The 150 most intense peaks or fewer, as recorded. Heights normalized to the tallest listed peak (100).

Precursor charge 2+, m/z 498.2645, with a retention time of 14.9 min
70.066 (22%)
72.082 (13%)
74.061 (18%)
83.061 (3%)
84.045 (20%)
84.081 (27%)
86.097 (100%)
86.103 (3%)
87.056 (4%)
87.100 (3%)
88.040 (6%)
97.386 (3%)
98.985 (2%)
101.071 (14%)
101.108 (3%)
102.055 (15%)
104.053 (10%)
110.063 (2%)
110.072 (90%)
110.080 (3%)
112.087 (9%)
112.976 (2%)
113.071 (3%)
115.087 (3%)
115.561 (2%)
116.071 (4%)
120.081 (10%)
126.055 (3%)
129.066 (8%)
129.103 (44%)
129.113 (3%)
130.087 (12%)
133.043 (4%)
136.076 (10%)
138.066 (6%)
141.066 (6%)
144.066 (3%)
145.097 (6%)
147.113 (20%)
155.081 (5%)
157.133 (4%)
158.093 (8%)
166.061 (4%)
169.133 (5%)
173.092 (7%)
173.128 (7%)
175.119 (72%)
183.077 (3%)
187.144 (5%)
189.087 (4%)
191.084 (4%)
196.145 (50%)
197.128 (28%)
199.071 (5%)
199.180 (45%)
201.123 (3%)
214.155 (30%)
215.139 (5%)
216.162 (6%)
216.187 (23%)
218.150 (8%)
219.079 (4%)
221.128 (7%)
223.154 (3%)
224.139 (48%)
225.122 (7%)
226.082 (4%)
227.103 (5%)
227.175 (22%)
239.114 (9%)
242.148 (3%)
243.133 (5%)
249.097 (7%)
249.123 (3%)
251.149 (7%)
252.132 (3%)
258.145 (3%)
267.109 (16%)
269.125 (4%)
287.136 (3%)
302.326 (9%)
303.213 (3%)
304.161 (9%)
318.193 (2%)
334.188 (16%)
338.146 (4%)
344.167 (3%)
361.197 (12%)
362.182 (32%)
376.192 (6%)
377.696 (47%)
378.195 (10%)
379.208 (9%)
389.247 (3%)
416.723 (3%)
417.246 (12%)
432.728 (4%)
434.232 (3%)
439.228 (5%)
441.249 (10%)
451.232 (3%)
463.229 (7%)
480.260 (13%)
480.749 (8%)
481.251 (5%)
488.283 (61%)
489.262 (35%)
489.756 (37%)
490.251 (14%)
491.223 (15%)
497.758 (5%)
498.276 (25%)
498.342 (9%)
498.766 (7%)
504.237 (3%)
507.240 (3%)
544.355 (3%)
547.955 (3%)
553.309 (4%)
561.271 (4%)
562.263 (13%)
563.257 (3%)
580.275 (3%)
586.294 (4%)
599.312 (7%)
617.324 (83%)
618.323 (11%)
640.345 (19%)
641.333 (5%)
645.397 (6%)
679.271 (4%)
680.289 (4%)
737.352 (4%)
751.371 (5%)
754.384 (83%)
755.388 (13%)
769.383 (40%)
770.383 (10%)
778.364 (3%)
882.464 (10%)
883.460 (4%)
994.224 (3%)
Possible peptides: {"QLHEALER": "very likely"}
Explained intensity: 54% | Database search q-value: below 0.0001 | Species: Giardia duodenalis
Ions assigned:
- 84.05: immonium E-H2O
- 86.10: immonium L/I
- 87.10: immonium L/I isotope
- 101.07: a(1)
- 102.06: immonium E
- 110.07: immonium H
- 112.09: immonium R-NH3
- 129.11: immonium R
- 158.09: y(1)-NH3
- 175.12: y(1)
- 214.16: a(2)
- 215.14: int LE-CO
- 223.15: int LH-CO
- 224.14: b(2)-H2O
- 225.12: b(2)-NH3
- 239.11: int HE-CO
- 242.15: b(2)
- 243.13: int LE
- 249.10: int HE-H2O
- 251.15: int LH
- 267.11: int HE
- 287.14: y(2)-NH3
- 304.16: y(2)
- 338.15: int HEA
- 361.20: b(3)-H2O
- 362.18: b(3)-NH3
- 377.70: y(6)++
- 378.20: y(6)++ isotope
- 379.21: b(3)
- 417.25: y(3)
- 451.23: int LHEA
- 488.28: y(4)
- 489.26: precursor-H2O++
- 489.76: precursor-NH3++
- 491.22: b(4)-NH3
- 562.26: b(5)-NH3
- 599.31: y(5)-H2O
- 617.32: y(5)
- 618.32: y(5) isotope
- 737.35: y(6)-NH3
- 754.38: y(6)
- 755.39: y(6) isotope

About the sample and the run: Sample origin: Giardia duodenalis assemblage B. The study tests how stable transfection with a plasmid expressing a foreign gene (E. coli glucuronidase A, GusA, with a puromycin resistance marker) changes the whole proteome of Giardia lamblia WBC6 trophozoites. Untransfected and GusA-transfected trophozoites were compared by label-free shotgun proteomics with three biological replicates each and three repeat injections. Sample conditions: strain: WBC6; material: trophozoites; genotype: wild type (untransfected); medium: modified TYI-S-33. The digestion used trypsin. Setup: Q Exactive HF, HCD.